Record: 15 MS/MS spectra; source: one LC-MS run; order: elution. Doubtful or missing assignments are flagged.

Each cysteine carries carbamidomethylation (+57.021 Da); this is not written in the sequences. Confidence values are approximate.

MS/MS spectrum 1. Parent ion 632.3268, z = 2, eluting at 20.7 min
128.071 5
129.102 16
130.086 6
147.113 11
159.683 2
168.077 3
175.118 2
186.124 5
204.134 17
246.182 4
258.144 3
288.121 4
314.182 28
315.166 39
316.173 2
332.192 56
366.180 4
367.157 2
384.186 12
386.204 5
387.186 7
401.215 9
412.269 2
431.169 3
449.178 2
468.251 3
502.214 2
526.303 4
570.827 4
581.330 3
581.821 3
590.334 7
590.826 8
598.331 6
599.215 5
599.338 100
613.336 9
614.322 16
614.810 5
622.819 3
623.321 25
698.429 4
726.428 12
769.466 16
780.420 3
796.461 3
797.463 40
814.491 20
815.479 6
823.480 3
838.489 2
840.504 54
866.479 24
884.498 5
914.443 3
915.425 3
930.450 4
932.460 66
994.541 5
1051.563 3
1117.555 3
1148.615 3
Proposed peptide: not identified

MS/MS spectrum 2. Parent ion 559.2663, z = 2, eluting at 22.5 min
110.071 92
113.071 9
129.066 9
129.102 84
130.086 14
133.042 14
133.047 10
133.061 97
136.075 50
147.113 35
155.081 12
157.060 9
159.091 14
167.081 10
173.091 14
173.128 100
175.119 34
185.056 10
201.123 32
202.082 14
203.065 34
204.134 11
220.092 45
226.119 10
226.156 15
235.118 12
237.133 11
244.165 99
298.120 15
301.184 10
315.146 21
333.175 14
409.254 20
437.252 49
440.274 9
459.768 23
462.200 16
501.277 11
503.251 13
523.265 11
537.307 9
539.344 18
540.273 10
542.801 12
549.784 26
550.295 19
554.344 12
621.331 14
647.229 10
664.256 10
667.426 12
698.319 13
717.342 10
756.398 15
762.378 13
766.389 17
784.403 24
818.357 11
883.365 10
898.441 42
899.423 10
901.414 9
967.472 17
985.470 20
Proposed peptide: unidentified

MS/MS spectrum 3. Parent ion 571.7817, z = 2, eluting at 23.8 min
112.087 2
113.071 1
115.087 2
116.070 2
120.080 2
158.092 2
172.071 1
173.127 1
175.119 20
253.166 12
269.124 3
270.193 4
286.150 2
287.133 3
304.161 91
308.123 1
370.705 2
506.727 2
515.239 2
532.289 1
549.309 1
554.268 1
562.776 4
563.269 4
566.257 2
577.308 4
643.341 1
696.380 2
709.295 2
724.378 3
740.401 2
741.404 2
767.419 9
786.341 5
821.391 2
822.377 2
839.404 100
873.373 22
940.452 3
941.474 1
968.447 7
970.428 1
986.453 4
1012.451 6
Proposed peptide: IRSGYFDER
ID confidence: firm
Monoisotopic mass: 1141.5516 Da
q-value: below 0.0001
Fragment assignments: 839.404 is b7+, 304.161 is y2+, 873.373 is y7+, 175.119 is y1+, 253.166 is b2-NH3+, 968.447 is b8+, 1012.451 is y8-NH3+, 786.341 is y6+, 563.269 is p-NH3++, 562.776 is p-H2O++, 270.193 is b2+, 577.308 is b5+, 724.378 is b6+, 940.452 is a8+, 287.133 is y2-NH3+, 158.092 is y1-NH3+, 506.727 is y8-NH3++, 286.150 is y2-H2O+, 696.380 is a6+, 112.087 is imm. R-NH3, 822.377 is b7-NH3+, 821.391 is b7-H2O+, 120.080 is imm. F, 515.239 is y8++, 566.257 is y4+, 308.123 is int(SGY)

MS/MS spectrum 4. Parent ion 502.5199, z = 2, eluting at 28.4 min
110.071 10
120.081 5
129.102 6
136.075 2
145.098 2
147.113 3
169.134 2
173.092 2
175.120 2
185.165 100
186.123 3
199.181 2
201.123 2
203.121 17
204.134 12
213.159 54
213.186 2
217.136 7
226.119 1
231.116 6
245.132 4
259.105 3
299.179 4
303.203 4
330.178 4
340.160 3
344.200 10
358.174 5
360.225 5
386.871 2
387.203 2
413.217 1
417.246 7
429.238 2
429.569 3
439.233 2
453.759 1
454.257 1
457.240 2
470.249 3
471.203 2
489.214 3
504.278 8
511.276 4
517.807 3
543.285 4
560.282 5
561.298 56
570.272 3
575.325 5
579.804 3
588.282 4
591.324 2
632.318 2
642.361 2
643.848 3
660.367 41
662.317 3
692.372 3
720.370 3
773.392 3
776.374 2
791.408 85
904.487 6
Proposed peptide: no confident match
Seems to contain ions of: VIMVGSGGVGK (2+, m/z 502.28): 147.113 is y1+, 204.134 is y2+, 213.159 is b2+, 303.203 is y3+, 344.200 is b3+, 360.225 is y4+, 417.246 is y5+, 504.278 is y6+, 561.298 is y7+, 660.367 is y8+, 791.408 is y9+, 904.487 is y10+

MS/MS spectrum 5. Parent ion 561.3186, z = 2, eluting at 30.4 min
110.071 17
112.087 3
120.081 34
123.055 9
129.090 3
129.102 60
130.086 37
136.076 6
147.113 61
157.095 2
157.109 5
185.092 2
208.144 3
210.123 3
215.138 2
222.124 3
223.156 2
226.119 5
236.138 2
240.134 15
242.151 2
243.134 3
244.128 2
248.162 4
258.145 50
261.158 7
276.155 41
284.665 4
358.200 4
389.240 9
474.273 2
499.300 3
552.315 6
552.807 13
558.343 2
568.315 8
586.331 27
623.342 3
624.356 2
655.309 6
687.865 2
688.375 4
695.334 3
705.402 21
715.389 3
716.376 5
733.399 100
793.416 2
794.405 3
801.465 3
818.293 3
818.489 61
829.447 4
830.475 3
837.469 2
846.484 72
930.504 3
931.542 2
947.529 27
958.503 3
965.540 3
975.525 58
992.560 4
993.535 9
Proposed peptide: RQLTSFIEK
ID confidence: firm
Monoisotopic mass: 1120.6241 Da
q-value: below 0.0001
Protein: Vitamin D-binding protein (Gc, P21614)
Fragment assignments: 733.399 is b6+, 846.484 is b7+, 818.489 is a7+, 147.113 is y1+, 129.102 is y1-H2O+, 975.525 is b8+, 258.145 is y2-H2O+, 276.155 is y2+, 130.086 is y1-NH3+, 120.081 is imm. F, 586.331 is b5+, 947.529 is y8-H2O+, 705.402 is a6+, 552.807 is p-NH3++, 389.240 is y3+, 568.315 is b5-H2O+, 261.158 is int(FI), 552.315 is p-H2O++, 716.376 is b6-NH3+, 284.665 is b5-H2O++, 358.200 is b6-H2O++, 965.540 is y8+, 499.300 is b4+, 715.389 is b6-H2O+, 243.134 is int(IE), 958.503 is b8-NH3+, 623.342 is y5+, 112.087 is imm. R-NH3, 837.469 is y7+, 242.151 is int(QL), 215.138 is int(LT)

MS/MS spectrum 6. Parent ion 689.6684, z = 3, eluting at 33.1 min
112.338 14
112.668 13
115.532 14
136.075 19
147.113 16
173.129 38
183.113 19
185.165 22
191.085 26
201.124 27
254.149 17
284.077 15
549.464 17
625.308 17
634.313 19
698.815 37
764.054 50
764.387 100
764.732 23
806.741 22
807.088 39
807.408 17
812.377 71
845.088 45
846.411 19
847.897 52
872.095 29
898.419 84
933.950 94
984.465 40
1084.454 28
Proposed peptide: VTATANLGRVPCGTSDEYR
ID confidence: good
Monoisotopic mass: 2065.9851 Da
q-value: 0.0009
Fragment assignments: 933.950 is y17++, 898.419 is y16++, 812.377 is y14++, 847.897 is y15++, 984.465 is y18++, 173.129 is a2+, 698.815 is y12++, 1084.454 is y9+, 201.124 is b2+, 136.075 is imm. Y, 183.113 is b2-H2O+, 254.149 is b3-H2O+

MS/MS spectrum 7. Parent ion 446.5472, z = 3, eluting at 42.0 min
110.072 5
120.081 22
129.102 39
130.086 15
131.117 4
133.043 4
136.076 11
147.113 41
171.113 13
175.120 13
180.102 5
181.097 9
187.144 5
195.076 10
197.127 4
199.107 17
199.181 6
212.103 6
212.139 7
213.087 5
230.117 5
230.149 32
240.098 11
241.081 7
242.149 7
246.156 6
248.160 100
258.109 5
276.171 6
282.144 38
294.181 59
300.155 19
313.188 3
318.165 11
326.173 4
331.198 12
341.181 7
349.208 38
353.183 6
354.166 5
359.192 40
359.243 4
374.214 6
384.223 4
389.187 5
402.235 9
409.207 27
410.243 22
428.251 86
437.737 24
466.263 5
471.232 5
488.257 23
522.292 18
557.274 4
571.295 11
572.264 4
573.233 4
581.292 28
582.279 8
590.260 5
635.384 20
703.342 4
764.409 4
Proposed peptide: IQM(+15.99)SNLM(+15.99)NQAR
ID confidence: good
Monoisotopic mass: 1336.6228 Da
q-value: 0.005
Fragment assignments: 488.257 is y4+, 175.120 is y1+, 571.295 is y5-CH4SO+, 242.149 is b2+, 374.214 is y3+, 246.156 is y2+, 590.260 is b5+, 389.187 is b3+, 471.232 is y4-NH3+, 703.342 is b6+, 573.233 is b5-NH3+

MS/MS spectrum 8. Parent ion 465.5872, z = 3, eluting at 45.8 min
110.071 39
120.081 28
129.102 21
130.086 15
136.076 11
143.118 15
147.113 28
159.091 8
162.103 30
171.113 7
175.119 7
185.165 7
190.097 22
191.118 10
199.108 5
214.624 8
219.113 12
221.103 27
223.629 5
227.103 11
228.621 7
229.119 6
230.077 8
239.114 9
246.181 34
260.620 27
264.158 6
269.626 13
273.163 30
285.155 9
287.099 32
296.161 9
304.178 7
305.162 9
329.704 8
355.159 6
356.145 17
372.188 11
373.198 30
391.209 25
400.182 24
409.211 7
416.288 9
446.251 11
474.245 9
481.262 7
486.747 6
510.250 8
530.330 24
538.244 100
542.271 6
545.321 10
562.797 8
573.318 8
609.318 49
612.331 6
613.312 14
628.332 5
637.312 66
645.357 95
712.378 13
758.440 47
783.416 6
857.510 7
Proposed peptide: RFSM(+15.99)VIDNGIVK
ID confidence: firm
Monoisotopic mass: 1393.7388 Da
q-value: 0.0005
Protein: Peroxiredoxin-5, mitochondrial (Prdx5, P99029)
Fragment assignments: 538.244 is b4+, 645.357 is y6+, 637.312 is b5+, 609.318 is a5+, 758.440 is y7+, 246.181 is y2+, 287.099 is int(DNG), 373.198 is b3-H2O+, 147.113 is y1+, 120.081 is imm. F, 260.620 is b4-H2O++, 391.209 is b3+, 530.330 is y5+, 400.182 is int(IDNG), 129.102 is y1-H2O+, 143.118 is int(GI-CO), 130.086 is y1-NH3+, 269.626 is b4++, 285.155 is int(NGI), 416.288 is y4+, 474.245 is b4-CH4SO+, 230.077 is int(DN), 573.318 is b5-CH4SO+, 510.250 is a4+, 857.510 is y8+, 304.178 is b2+, 171.113 is int(GI), 229.119 is int(ID), 628.332 is y6-NH3+

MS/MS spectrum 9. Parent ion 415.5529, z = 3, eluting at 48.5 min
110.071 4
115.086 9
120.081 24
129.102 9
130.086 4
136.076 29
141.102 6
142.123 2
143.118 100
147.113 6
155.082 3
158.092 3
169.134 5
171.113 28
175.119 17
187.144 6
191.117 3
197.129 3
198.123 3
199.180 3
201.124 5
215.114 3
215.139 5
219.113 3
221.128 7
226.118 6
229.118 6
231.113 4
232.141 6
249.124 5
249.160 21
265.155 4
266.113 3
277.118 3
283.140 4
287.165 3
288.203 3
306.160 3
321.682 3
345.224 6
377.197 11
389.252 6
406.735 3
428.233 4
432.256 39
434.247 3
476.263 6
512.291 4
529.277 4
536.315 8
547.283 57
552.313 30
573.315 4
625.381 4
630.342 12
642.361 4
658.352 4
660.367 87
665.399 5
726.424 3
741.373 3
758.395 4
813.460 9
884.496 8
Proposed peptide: EFLPQGPVAMR
ID confidence: good
Monoisotopic mass: 1243.6383 Da
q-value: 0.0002
Fragment assignments: 120.081 is imm. F, 175.119 is y1+, 630.342 is y6+, 377.197 is y3+, 476.263 is y4+, 249.124 is a2+, 758.395 is y7+, 573.315 is y5+, 428.233 is y8++, 158.092 is y1-NH3+, 287.165 is y5++, 306.160 is y2+, 277.118 is b2+, 741.373 is y7-NH3+
Further peaks fit a co-eluting peptide: LTFASTLSHLR (3+, m/z 415.90): 215.139 is b2+, 288.203 is y2+, 512.291 is y4+, 625.381 is y5+, 726.424 is y6+, 813.460 is y7+, 884.496 is y8+

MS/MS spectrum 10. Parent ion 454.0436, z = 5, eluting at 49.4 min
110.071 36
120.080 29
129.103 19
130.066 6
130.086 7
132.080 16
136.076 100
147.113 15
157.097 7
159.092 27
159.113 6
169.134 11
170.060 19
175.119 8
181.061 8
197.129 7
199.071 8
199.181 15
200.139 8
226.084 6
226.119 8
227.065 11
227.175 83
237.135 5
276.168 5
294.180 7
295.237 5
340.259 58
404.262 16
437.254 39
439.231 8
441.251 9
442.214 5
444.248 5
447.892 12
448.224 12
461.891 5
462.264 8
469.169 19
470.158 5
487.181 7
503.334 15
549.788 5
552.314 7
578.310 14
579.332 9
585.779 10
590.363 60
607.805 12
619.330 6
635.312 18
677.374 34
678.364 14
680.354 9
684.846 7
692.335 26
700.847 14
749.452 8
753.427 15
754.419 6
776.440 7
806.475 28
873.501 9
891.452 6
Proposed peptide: WSVHIAMHPQVNIYSVTRK
ID confidence: good
Monoisotopic mass: 2265.1841 Da
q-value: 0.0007
Fragment assignments: 136.076 is imm. Y, 590.363 is y5+, 437.254 is int(SVHI), 110.071 is imm. H, 159.092 is imm. W, 692.335 is b12-NH3++, 129.103 is y1-H2O+, 635.312 is b11-NH3++, 404.262 is y3+, 147.113 is y1+, 753.427 is y6+, 503.334 is y4+, 700.847 is b12++, 585.779 is b10-NH3++, 439.231 is int(PQVN), 552.314 is int(PQVNI), 130.086 is y1-NH3+

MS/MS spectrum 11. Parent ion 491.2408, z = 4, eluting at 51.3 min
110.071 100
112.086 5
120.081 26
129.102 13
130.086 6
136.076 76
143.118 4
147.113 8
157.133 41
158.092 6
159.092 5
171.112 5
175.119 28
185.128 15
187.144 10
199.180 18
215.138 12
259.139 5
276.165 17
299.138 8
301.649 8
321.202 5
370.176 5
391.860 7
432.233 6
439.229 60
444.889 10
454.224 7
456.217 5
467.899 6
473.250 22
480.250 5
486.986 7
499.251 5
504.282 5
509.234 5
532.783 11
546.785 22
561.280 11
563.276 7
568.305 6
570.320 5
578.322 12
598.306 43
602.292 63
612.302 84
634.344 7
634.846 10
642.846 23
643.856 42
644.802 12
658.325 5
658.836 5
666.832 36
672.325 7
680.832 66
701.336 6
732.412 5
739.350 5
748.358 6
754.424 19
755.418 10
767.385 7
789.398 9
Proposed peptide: RFQELDRFMHYYTR
ID confidence: firm
Monoisotopic mass: 1960.9366 Da
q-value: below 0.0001
Fragment assignments: 110.071 is imm. H, 612.302 is b9++, 136.076 is imm. Y, 680.832 is b10++, 602.292 is y4+, 439.229 is y3+, 175.119 is y1+, 120.081 is imm. F, 546.785 is b8++, 473.250 is b7++, 276.165 is y2+, 644.802 is y9++, 561.280 is b4+, 789.398 is b6+, 301.649 is y4++, 486.986 is p-NH3++++, 391.860 is y8+++, 672.325 is b10-NH3++, 454.224 is b10+++, 467.899 is y10+++, 432.233 is b3+, 158.092 is y1-NH3+, 701.336 is y10++, 112.086 is imm. R-NH3, 739.350 is y5+, 259.139 is y2-NH3+, 370.176 is y5++, 509.234 is y7++

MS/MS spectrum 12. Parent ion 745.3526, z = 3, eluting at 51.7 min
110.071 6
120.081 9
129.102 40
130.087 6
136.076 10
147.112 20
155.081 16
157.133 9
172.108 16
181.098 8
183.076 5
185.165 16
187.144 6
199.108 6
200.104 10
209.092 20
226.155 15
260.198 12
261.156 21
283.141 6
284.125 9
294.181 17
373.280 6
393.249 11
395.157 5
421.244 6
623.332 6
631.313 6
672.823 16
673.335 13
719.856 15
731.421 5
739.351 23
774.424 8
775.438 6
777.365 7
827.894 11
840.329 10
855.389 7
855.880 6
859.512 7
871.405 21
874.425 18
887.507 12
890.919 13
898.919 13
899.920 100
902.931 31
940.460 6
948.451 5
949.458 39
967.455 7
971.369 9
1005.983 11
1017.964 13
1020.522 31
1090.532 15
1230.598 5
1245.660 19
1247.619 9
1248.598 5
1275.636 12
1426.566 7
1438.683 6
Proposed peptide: QATEGPCNMPKPGMLDFVNK
ID confidence: good
Monoisotopic mass: 2233.0330 Da
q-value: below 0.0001
Protein: Enoyl-CoA delta isomerase 2 (Eci2, Q9WUR2)
Fragment assignments: 129.102 is y1-H2O+, 902.931 is y16++, 1020.522 is y9+, 739.351 is p-H2O+++, 261.156 is y2+, 147.112 is y1+, 1245.660 is y11+, 874.425 is y15++, 172.108 is a2+, 1017.964 is y18++, 840.329 is b8-H2O+, 200.104 is b2+, 971.369 is b9-H2O+, 120.081 is imm. F, 284.125 is b3-NH3+, 855.389 is b16-H2O++, 967.455 is y17++, 130.087 is y1-NH3+, 283.141 is b3-H2O+, 623.332 is y11++, 855.880 is b16-NH3++, 183.076 is b2-NH3+

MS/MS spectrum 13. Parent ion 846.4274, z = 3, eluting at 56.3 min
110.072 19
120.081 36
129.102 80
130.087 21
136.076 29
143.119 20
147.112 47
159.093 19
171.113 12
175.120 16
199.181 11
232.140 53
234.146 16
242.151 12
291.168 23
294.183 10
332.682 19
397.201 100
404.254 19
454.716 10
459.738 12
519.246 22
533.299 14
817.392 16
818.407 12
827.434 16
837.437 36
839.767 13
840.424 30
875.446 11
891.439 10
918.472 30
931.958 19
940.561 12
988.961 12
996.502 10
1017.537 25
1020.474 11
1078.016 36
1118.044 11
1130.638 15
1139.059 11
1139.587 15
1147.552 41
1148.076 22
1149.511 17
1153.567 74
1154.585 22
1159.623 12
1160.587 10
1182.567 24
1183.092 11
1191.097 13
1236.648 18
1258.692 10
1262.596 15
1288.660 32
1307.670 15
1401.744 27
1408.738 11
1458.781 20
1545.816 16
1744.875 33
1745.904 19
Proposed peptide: ILRYENEVLQLEEDERFEGR
ID confidence: firm
Monoisotopic mass: 2536.2558 Da
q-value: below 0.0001
Fragment assignments: 397.201 is y6++, 1153.567 is b18++, 232.140 is y2+, 1147.552 is y18-NH3++, 120.081 is imm. F, 1078.016 is y17++, 1744.875 is b14+, 918.472 is b7+, 840.424 is p-H2O+++, 136.076 is imm. Y, 1017.537 is b8+, 519.246 is y8++, 931.958 is y15++, 332.682 is y5++, 175.120 is y1+, 1130.638 is b9+, 242.151 is int(LQ), 459.738 is b7++, 199.181 is a2+, 1258.692 is b10+, 454.716 is y7++
Further peaks fit a co-eluting peptide: YNQLLRIEEELGSK (2+, m/z 846.45): 147.112 is y1+, 234.146 is y2+, 291.168 is y3+, 404.254 is y4+, 533.299 is y5+, 1159.623 is b9+, 1288.660 is b10+, 1401.744 is b11+

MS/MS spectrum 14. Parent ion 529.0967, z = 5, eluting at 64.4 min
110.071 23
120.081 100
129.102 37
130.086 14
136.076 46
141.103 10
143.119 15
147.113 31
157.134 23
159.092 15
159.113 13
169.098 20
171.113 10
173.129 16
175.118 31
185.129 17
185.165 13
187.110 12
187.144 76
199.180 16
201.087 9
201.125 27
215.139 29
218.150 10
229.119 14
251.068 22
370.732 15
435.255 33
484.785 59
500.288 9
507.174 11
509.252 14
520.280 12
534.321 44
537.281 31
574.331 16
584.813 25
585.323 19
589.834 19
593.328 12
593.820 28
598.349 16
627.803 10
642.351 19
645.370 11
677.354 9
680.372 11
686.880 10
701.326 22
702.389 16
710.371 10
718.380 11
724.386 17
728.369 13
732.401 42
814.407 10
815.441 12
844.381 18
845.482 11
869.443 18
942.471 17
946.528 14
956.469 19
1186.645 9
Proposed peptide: VRAFLDFHSLPYQVVEVNPVRR
ID confidence: good
Monoisotopic mass: 2640.4289 Da
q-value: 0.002
Protein: Prostaglandin E synthase 2 (Ptges2, Q8BWM0)
Fragment assignments: 120.081 is b2-NH3++, 484.785 is y8++, 136.076 is imm. Y, 534.321 is y9++, 435.255 is y7++, 537.281 is b9++, 175.118 is y1+, 593.820 is b10++, 584.813 is b10-H2O++, 110.071 is imm. H, 589.834 is y10-NH3++, 642.351 is b11++, 598.349 is y10++, 702.389 is b6+, 370.732 is y6++, 1186.645 is b10+

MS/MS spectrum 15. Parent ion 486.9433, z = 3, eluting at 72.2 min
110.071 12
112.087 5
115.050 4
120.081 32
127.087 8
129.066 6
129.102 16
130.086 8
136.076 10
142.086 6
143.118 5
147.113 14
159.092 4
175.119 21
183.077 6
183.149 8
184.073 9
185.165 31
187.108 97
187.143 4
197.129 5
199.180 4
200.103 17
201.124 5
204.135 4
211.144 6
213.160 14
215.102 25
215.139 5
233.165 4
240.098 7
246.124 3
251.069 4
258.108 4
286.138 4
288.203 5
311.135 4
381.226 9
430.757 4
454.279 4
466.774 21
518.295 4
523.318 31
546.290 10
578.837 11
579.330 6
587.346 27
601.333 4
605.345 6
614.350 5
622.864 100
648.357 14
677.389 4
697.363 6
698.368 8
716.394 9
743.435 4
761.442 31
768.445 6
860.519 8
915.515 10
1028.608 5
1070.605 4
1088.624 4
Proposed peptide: DVAQIFNNILRR
ID confidence: good
Monoisotopic mass: 1457.8103 Da
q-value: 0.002
Fragment assignments: 622.864 is y10++, 187.108 is a2+, 120.081 is imm. F, 523.318 is y8++, 587.346 is y9++, 215.102 is b2+, 175.119 is y1+, 466.774 is y7++, 200.103 is int(AQ), 578.837 is y9-NH3++, 915.515 is y7-NH3+, 768.445 is y6-NH3+, 1028.608 is y8-NH3+, 112.087 is imm. R-NH3, 614.350 is y10-NH3++, 286.138 is b3+

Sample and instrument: Organisms in this study: Homo sapiens and Mus musculus. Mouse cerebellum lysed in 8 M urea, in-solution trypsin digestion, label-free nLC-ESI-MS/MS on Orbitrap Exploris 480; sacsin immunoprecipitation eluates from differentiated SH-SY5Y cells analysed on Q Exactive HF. The digest was prepared with trypsin. Fragmentation type: HCD.